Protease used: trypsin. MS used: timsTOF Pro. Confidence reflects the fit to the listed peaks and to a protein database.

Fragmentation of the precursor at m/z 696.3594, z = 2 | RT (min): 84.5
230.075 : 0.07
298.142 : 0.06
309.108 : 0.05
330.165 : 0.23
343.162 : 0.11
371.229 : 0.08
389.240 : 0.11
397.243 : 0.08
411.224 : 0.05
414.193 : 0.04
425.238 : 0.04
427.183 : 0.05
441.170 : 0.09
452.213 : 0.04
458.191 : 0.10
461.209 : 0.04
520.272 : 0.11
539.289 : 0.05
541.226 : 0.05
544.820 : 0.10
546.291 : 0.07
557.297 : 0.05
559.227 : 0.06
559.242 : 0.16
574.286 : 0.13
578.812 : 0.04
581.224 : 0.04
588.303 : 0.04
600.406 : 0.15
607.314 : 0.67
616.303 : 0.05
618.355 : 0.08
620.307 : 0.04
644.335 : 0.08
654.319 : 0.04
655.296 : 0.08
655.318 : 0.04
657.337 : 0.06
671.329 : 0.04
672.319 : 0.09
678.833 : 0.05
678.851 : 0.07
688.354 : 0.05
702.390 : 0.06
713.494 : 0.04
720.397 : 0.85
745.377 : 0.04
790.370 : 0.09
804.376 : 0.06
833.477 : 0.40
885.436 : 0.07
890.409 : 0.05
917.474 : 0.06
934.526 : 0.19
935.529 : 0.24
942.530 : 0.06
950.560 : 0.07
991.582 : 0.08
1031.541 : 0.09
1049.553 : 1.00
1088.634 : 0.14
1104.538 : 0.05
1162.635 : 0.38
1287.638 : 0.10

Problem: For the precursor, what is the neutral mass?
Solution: The neutral mass is 1390.704 Da, from (m/z − 1.00728) × 2.

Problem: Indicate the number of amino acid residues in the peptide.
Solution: It contains 12 residues.

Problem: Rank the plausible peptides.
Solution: NDLDTLLSMEIK
Match confidence: 0.99

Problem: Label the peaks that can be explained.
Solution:
- y3 +EIK, 389.240
- y4 +M, 520.272
- y5 +S, 607.314
- y6 +L, 720.397
- y7 +L, 833.477
- y8 +T, 934.526
- y9 +D, 1049.553
- y10 +L, 1162.635
- b2 +ND, 230.075
- b3 +L, 343.162
- b4 +D, 458.191
- b5 +T, 559.242
- b6 +L, 672.319
- y3-H2O, 371.229
- y6-H2O, 702.390
- y9-H2O, 1031.541
- b4-NH3, 441.170
- b5-H2O, 541.226
- b6-H2O, 654.319
- b6-NH3, 655.296
- int LDT, 330.165
- int LSME, 461.209

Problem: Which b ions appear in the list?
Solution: b2, b3, b4, b5 and b6.